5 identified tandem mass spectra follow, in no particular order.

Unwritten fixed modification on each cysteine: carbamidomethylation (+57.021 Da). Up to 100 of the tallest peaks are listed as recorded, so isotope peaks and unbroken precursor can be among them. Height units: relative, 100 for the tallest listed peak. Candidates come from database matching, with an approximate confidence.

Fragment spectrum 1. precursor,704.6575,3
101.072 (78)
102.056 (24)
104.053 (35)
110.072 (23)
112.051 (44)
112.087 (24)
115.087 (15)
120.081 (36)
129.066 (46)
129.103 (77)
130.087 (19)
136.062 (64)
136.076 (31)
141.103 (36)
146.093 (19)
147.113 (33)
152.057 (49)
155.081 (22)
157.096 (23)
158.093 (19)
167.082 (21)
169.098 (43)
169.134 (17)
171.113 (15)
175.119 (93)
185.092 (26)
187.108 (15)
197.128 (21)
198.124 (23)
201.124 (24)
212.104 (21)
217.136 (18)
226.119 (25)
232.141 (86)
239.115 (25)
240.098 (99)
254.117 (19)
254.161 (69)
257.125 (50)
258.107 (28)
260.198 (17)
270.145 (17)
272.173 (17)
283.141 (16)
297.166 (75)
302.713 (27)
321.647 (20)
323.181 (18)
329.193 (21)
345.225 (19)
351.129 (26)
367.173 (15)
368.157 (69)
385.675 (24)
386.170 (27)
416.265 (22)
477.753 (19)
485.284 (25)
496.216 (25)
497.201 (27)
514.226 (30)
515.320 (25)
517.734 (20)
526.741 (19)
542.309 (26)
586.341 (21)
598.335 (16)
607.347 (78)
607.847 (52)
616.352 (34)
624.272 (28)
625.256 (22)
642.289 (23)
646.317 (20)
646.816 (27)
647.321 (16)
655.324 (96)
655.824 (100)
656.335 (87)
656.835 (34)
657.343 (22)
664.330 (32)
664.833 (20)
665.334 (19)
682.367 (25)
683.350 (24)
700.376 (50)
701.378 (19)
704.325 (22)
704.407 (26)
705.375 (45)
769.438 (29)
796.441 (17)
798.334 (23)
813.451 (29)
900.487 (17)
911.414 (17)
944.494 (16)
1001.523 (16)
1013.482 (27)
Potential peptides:
#1 QQQEQQQATMLNTS[+79.9663]AIGR	0.90
#2 QQQEQQQATMLNT[+79.9663]SAIGR	0.05
The fragments leave the site open.
Annotation (top candidate): 175.119 is y1 | 232.141 is y2 | 345.225 is y3 | 416.265 is y4 | 257.125 is b2 | 514.226 is b4 | 642.289 is b5 | 158.093 is y1-NH3 | 485.284 is y5-H3PO4 | 700.376 is y7-H3PO4 | 944.494 is y9-H3PO4 | 239.115 is b2-H2O | 240.098 is b2-NH3 | 367.173 is b3-H2O | 368.157 is b3-NH3 | 496.216 is b4-H2O | 497.201 is b4-NH3 | 624.272 is b5-H2O | 625.256 is b5-NH3 | 101.072 is a1 | 386.170 is int QQE | 102.056 is Imm-E | 104.053 is Imm-M | 112.087 is Imm-R-NH3 | 701.378 is y7-H3PO4 13C

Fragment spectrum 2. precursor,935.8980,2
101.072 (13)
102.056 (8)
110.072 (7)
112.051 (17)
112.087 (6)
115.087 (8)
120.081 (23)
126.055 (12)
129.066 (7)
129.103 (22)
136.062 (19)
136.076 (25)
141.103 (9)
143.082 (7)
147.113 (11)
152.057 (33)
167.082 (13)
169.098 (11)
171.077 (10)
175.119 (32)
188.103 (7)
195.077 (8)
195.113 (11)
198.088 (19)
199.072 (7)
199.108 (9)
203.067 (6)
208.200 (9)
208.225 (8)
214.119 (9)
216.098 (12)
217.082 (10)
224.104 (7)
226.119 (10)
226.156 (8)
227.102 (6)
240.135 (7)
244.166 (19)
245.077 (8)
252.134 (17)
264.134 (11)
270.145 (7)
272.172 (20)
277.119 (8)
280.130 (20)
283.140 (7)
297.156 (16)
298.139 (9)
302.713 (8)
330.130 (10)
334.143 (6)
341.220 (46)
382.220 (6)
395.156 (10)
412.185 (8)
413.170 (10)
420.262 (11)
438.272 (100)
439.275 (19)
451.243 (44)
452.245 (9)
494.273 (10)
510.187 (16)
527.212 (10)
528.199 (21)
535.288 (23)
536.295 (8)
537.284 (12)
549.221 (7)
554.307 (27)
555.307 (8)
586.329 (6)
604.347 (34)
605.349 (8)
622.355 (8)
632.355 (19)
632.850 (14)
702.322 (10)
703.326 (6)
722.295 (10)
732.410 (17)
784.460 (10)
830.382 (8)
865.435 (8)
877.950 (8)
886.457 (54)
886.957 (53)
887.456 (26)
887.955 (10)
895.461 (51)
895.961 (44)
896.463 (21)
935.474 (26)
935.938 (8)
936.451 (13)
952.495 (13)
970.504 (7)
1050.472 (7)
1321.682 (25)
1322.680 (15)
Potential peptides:
#1 QSVDDFEGYGAPS[+79.9663]PPPK	0.99
Annotation: 147.113 is y1 | 244.166 is y2 | 341.220 is y3 | 438.272 is y4 | 702.322 is y6 | 830.382 is y8 | 1050.472 is y10 | 216.098 is b2 | 129.103 is y1-H2O | 226.156 is y2-H2O | 420.262 is y4-H2O | 604.347 is y6-H3PO4 | 732.410 is y8-H3PO4 | 895.461 is y9-H3PO4 | 952.495 is y10-H3PO4 | 198.088 is b2-H2O | 199.072 is b2-NH3 | 297.156 is b3-H2O | 298.139 is b3-NH3 | 412.185 is b4-H2O | 413.170 is b4-NH3 | 527.212 is b5-H2O | 528.199 is b5-NH3 | 101.072 is a1 | 188.103 is a2 | 226.119 is int GAP | 330.130 is int VDD | 334.143 is int FEG | 102.056 is Imm-E | 120.081 is Imm-F | 136.076 is Imm-Y | 439.275 is y4 13C | 605.349 is y6-H3PO4 13C | 703.326 is y6 13C | 896.463 is y9-H3PO4 13C

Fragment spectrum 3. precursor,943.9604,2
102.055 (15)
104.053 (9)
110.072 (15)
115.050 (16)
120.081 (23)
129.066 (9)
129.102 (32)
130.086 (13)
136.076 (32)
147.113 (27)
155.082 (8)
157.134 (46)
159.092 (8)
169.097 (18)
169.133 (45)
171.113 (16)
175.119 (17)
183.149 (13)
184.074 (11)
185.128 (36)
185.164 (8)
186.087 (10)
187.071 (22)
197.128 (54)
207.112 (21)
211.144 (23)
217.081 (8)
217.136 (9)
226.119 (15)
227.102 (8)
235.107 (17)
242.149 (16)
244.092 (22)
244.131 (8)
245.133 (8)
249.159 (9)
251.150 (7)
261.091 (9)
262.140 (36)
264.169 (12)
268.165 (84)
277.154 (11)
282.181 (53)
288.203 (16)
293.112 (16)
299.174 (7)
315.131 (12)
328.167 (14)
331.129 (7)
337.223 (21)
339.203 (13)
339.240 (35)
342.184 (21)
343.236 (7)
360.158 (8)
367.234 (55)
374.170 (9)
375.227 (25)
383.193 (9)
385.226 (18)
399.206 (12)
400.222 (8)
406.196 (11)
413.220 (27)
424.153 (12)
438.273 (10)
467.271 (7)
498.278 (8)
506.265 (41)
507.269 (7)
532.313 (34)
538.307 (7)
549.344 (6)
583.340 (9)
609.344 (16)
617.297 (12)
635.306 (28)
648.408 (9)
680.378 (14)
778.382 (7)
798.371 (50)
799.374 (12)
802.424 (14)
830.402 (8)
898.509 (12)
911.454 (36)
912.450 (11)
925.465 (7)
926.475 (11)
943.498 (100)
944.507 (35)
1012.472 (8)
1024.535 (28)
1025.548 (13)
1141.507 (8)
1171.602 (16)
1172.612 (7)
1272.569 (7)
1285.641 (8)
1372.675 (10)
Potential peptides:
#1 LAGGESSNFLLYEMLDK	0.99
Annotation: 147.113 is y1 | 262.140 is y2 | 375.227 is y3 | 506.265 is y4 | 635.306 is y5 | 798.371 is y6 | 911.454 is y7 | 1024.535 is y8 | 1171.602 is y9 | 1285.641 is y10 | 1372.675 is y11 | 185.128 is b2 | 242.149 is b3 | 299.174 is b4 | 129.102 is y1-H2O | 130.086 is y1-NH3 | 244.131 is y2-H2O | 617.297 is y5-H2O | 157.134 is a2 | 186.087 is int AGG | 244.092 is int GGE | 315.131 is int AGGE | 360.158 is int MLD | 406.196 is int LYE | 424.153 is int YEM | 102.055 is Imm-E | 104.053 is Imm-M | 120.081 is Imm-F | 136.076 is Imm-Y | 507.269 is y4 13C | 799.374 is y6 13C | 912.450 is y7 13C | 1172.612 is y9 13C

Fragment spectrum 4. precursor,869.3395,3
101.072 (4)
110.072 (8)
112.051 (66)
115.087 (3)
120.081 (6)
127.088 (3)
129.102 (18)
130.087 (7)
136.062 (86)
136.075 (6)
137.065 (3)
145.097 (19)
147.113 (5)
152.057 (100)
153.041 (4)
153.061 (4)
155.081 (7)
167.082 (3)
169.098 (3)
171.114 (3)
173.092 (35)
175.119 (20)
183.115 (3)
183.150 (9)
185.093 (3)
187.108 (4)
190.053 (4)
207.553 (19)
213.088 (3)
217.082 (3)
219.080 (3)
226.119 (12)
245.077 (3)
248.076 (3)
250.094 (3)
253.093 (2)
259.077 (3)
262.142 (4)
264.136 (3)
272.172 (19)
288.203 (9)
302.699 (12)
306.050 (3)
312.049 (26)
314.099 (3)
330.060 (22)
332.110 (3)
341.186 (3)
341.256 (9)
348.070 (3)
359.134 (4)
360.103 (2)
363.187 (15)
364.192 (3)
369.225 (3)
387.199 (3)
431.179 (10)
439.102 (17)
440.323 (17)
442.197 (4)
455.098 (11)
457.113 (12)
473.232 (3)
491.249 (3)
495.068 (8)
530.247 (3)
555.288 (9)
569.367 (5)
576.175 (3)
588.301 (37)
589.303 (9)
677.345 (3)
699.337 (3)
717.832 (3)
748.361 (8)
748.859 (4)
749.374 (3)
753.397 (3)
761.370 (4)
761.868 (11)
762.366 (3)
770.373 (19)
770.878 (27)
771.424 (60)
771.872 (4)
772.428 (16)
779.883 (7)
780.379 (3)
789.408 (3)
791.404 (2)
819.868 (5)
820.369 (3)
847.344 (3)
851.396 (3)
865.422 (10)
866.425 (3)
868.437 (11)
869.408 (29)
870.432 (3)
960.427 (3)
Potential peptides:
#1 TAVSEDEDVEM[+15.9949]ADAS[+79.9663]DEQPQTDK	0.90
Annotation: 147.113 is y1 | 262.142 is y2 | 363.187 is y3 | 491.249 is y4 | 588.301 is y5 | 960.427 is y8 | 173.092 is b2 | 847.344 is b8 | 129.102 is y1-H2O | 130.087 is y1-NH3 | 473.232 is y4-H2O | 699.337 is y6-NH3 | 155.081 is b2-H2O | 341.186 is b4-H2O | 145.097 is a2 | 101.072 is Imm-Q | 364.192 is y3 13C | 589.303 is y5 13C

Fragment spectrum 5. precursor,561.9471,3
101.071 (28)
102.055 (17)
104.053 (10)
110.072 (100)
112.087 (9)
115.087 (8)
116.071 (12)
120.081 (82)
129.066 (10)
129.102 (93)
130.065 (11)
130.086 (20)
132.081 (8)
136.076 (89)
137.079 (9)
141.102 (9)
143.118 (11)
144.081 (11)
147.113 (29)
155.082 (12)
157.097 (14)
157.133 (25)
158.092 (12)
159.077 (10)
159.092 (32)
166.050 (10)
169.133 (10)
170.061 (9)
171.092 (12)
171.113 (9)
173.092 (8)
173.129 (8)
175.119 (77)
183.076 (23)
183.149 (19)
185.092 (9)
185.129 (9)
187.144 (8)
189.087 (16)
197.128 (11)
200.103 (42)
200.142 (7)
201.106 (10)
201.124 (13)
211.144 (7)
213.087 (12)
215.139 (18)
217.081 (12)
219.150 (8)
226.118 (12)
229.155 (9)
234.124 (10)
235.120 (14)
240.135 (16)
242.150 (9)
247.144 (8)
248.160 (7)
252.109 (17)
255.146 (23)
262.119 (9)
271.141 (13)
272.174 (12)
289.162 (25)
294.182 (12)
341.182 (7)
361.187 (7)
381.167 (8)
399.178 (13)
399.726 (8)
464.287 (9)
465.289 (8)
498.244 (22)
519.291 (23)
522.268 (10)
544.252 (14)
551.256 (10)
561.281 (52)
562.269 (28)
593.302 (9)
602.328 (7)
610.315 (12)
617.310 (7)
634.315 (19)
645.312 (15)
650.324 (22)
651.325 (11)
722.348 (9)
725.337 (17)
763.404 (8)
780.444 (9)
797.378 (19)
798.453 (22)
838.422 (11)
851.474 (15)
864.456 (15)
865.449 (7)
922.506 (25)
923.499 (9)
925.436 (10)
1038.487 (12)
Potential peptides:
#1 HNFVFLQYDKTDR selected as M+1	0.90
#2 ALQPHVQGMAEAFER	0.05
More than one sequence is compatible with the scan.
Annotation (top candidate): 175.119 is y1 | 519.291 is y4 | 634.315 is y5 | 797.378 is y6 | 925.436 is y7 | 593.302 is y9++ | 252.109 is b2 | 399.178 is b3 | 498.244 is b4 | 645.312 is b5 | 158.092 is y1-NH3 | 381.167 is b3-H2O | 361.187 is int NFV | 101.071 is Imm-Q | 110.072 is Imm-H | 112.087 is Imm-R-NH3 | 120.081 is Imm-F | 136.076 is Imm-Y | 137.079 is Imm-Y 13C

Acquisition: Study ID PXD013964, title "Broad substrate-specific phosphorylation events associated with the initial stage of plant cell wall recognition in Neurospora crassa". Biological source: Neurospora crassa. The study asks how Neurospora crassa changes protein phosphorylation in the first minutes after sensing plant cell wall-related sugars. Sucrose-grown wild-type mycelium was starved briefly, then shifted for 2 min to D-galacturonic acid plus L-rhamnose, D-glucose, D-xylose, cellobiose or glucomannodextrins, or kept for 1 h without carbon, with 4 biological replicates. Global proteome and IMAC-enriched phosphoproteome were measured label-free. The protease used was trypsin. MS/MS acquired on Q Exactive.